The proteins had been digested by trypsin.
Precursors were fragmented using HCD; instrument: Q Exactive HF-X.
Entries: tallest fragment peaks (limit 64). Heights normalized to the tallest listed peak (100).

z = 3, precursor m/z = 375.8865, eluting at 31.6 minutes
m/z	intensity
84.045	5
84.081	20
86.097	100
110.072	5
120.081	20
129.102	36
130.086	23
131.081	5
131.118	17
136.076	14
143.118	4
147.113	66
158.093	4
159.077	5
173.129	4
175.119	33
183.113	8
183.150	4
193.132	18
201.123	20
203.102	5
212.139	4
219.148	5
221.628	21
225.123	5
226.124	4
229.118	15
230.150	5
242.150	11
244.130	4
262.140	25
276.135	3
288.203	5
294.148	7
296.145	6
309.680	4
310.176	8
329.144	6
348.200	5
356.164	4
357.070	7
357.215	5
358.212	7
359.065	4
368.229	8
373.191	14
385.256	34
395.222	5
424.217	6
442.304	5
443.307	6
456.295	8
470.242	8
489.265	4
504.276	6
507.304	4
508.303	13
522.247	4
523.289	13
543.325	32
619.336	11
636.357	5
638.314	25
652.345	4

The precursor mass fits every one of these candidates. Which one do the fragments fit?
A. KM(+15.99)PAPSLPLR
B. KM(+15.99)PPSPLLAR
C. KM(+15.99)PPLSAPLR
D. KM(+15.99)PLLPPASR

C, that is, KM(+15.99)PPLSAPLR. How many b and y ions does each candidate match? 6 for A, 4 for B, 9 for C and 3 for D.

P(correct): 99%
Peak labels: Imm-L/I at 86.097; y3 at 385.256; y1 at 175.119; y5 at 543.325; Imm-K-NH3 at 84.081; y3++ at 193.132; b3 at 373.191; y4 at 456.295; y3-NH3 at 368.229; b4 at 470.242; y2 at 288.203; y1-NH3 at 158.093; b6-H2O at 652.345; b3-NH3 at 356.164; b2-CH4SO at 212.139; b2 at 276.135